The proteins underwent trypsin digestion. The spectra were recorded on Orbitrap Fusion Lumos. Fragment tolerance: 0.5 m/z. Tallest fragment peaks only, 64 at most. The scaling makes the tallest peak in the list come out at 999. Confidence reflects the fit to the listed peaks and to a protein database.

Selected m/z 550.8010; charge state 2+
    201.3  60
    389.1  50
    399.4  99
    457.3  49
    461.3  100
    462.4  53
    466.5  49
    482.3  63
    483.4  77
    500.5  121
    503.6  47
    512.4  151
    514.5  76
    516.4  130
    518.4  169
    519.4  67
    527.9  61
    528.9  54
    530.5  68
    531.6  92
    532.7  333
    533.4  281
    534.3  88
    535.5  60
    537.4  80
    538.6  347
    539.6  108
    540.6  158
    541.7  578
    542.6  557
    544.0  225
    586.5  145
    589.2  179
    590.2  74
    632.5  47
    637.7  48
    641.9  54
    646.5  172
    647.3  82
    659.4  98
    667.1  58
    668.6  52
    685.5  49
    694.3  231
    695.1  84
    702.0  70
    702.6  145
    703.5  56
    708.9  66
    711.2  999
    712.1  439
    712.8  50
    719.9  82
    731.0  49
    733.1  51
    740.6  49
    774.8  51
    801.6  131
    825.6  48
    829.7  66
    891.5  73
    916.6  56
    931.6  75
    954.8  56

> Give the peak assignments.
y4	461.3
y5	589.2
y6	702.6
y7	801.6
b4	399.4
b5	512.4
b8	825.6
b9	954.8
y6-NH3	685.5
precursor-H2O++	541.7
y5 isotope	590.2
y6 isotope	703.5

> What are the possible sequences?
GLEVLQNAEK
Certainty: 99%

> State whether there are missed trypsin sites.
The peptide contains none.

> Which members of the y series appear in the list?
y4, y5, y6 and y7.